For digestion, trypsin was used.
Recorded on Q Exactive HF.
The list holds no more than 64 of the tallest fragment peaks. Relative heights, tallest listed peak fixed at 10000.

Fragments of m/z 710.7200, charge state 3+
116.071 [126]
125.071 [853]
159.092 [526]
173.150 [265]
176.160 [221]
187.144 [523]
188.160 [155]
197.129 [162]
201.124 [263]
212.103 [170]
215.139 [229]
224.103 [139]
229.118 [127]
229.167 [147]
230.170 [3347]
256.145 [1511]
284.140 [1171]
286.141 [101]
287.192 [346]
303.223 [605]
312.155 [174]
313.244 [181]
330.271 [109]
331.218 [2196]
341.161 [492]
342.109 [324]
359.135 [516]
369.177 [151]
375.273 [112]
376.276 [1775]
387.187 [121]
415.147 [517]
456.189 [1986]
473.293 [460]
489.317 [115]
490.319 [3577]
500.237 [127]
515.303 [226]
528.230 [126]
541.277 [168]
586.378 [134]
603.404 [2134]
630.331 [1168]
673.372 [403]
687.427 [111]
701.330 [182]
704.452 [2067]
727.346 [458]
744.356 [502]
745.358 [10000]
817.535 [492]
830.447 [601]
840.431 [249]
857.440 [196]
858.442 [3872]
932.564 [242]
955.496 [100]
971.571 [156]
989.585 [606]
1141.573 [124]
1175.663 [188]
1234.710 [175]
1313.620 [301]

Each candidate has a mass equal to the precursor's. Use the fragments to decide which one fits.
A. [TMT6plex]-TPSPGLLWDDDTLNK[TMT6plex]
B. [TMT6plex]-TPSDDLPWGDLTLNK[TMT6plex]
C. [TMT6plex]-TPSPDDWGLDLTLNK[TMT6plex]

The peptide is [TMT6plex]-TPSDDLPWGDLTLNK[TMT6plex] (B). Compare the matched b and y ions: 6 for A, 16 for B and 9 for C.

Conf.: 0.90
Fragment annotation: 376.276 y_1, 490.319 y_2, 603.404 y_3, 704.452 y_4, 817.535 y_5, 932.564 y_6, 989.585 y_7, 1175.663 y_8, 331.218 b_1, 515.303 b_3, 630.331 b_4, 745.358 b_5, 858.442 b_6, 955.496 b_7, 1141.573 b_8, 1313.620 b_10, 473.293 y_2-NH3, 586.378 y_3-NH3, 687.427 y_4-NH3, 971.571 y_7-H2O, 727.346 b_5-H2O, 840.431 b_6-H2O, 303.223 a_1, 830.447 a_6, 187.144 int. LT-CO, 197.129 int. LT-H2O, 201.124 int. DL-CO, 215.139 int. LT, 229.118 int. DL, 256.145 int. PW-CO, 284.140 int. PW, 286.141 int. GDL, 341.161 int. PWG, 359.135 int. WGD, 387.187 int. GDLT, 415.147 int. PSDD, 456.189 int. PWGD, 528.230 int. PSDDL, 159.092 W immonium, 230.170 intact tag